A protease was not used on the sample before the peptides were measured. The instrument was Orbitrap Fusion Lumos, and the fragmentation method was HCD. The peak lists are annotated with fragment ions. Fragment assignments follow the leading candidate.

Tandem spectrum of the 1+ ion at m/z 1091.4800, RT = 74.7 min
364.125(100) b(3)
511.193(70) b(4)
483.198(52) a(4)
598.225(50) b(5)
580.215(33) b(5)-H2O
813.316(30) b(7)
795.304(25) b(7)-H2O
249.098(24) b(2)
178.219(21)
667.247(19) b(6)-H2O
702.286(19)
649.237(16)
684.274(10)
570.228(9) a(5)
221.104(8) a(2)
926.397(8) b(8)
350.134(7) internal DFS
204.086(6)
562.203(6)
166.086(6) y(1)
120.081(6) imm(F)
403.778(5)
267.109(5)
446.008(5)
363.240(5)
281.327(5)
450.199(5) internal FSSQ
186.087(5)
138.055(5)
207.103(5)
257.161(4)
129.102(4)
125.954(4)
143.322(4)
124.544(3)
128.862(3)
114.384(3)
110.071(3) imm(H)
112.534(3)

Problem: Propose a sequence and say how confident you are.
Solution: [-17.0265]-QHDFSSQIF
Conf.: confident, 99%
Alternatives: none found

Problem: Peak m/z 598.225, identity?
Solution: That peak, m/z 598.225, is b(5): the first 5 residues (QHDFS), charge 1+.

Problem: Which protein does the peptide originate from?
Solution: Transducin-like enhancer protein 2 (TLE2, Q04725), residues 626 to 634.